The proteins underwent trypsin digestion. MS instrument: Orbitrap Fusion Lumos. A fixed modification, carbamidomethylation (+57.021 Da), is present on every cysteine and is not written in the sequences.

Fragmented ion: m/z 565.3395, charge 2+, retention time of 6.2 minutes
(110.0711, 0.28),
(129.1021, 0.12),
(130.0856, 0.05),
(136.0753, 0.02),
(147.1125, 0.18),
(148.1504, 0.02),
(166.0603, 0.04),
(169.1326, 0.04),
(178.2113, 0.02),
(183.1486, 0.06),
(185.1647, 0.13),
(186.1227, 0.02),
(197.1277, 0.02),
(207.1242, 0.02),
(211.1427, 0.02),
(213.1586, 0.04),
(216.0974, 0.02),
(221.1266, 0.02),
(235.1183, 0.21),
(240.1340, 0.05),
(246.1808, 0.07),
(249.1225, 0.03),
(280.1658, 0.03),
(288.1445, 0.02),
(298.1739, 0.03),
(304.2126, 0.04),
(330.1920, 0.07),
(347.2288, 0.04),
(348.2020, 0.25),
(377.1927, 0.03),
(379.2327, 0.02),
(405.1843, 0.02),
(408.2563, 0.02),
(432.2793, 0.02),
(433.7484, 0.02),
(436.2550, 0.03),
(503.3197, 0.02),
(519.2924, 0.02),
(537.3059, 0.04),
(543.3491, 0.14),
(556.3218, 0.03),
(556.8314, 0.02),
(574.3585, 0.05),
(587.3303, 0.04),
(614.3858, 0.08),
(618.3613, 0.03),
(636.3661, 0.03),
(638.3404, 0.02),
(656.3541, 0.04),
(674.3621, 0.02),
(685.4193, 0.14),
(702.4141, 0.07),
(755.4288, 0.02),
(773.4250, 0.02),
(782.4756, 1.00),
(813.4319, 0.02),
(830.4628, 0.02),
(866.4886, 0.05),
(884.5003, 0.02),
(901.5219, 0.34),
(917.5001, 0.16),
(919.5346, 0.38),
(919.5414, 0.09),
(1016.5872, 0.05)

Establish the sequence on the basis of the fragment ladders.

The precursor at m/z 565.3395, charge 2+, has a neutral mass of 1128.664 Da.

y ions read from the C-terminal end; the starting point is water plus a proton (19.018):
y1 147.1125: +128.0947 = K
y2 246.1808: +99.0683 = V
y3 347.2288: +101.0480 = T
y5 543.3491: +196.1203 = a mass that would fit P + V
y6 614.3858: +71.0367 = A
y7 685.4193: +71.0335 = A
y8 782.4756: +97.0563 = P
y9 919.5346: +137.0590 = H
y10 1016.5872: +97.0526 = P
MH+ exceeds the last y ion by 113.08, corresponding to L/I

b series | from N-terminus | start H+ (1.007):
b2 211.1427: +210.1354 = a mass that would fit L/I + P
b3 348.2020: +137.0593 = H
b? 587.3303: +239.1283 = a stretch that the mass alone does not identify
b? 884.5003: +297.1700 = a stretch that the mass alone does not identify
MH+ less water exceeds the last b ion by 227.16, corresponding to a mass that would fit K + V

So far the sequence reads LPHPAA<196.1203>TVK, with masses in place of the unread parts. Mass does not tell L from I, so L stands for either.

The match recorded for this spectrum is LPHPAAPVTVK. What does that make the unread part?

196.1203: PV, 196.121 by calculation
Total: 1128.666 Da calculated, 1128.664 Da from the precursor.

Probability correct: 0.99
Ions assigned:
782.4756 y8
919.5346 y9
901.5219 y9-H2O
110.0711 imm(H)
348.2020 b3
235.1183 int PH
147.1125 y1
685.4193 y7
543.3491 y5
129.1021 y1-H2O
614.3858 y6
330.1920 b3-H2O
246.1808 y2
183.1486 a2
1016.5872 y10
866.4886 b9-H2O
240.1340 int PAA
130.0856 y1-NH3
347.2288 y3
537.3059 int PAAPVT
169.1326 int PV-CO
587.3303 b6
377.1927 int HPAA
436.2550 int PAAPV
298.1739 int PVT
280.1658 int PVT-H2O
211.1427 b2
884.5003 b9
207.1242 int PH-CO
433.7484 b9-H2O++
556.8314 p-NH3++
197.1277 int PV